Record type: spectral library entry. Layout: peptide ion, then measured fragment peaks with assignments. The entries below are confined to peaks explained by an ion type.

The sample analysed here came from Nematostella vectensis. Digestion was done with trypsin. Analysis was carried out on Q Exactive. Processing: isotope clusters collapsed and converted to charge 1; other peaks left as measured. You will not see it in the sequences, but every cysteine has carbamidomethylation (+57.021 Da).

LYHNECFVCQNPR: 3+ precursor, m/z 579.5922
120.0810 (36) imm(F)
133.0430 (10) imm(C(cam))
136.0757 (5) imm(Y)
175.1191 (11) y1
252.1093 (3) internal-HN
255.1454 (6) y2-NH3
272.1715 (16) y2
289.0963 (4) internal-CQ
369.1862 (4) y3-NH3
381.1483 (2) internal-HNE
386.2143 (9) y3
403.1383 (3) internal-CQN
414.2149 (5) b3
415.1686 (2) internal-YHN
482.7002 (2) b7++
497.2471 (5) y4-NH3
514.2735 (24) y4
528.2538 (3) b4
541.1832 (3) internal-HNEC
544.2127 (2) internal-YHNE
629.3035 (2) a5
657.2889 (19) b5
674.3024 (100) y5
773.3708 (27) y6
789.3332 (10) a6
800.3052 (2) b6-NH3
817.3278 (25) b6
920.4361 (5) y7
936.4009 (12) a7
947.3698 (2) b7-NH3
964.3953 (19) b7
1035.4738 (2) a8
1063.4686 (5) b8
Probability correct: 99%

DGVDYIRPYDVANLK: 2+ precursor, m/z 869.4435
129.1024 (6) y1-H2O
130.0867 (3) y1-NH3
147.1129 (6) y1
244.1295 (1) a3
260.1971 (5) y2
272.1233 (2) b3
357.2120 (2) y3-NH3
374.2390 (3) y3
387.1511 (2) b4
445.2766 (2) y4
544.3455 (6) y5
819.3949 (3) b7
860.9351 (3) precursor-NH3++
919.4807 (3) y8
1079.5200 (1) b9
1194.5393 (12) b10
1293.6105 (5) b11
1364.6492 (10) b12
1478.6899 (8) b13
1591.7805 (4) b14
1622.8506 (15) y14
1737.8771 (100) precursor
Probability correct: 99%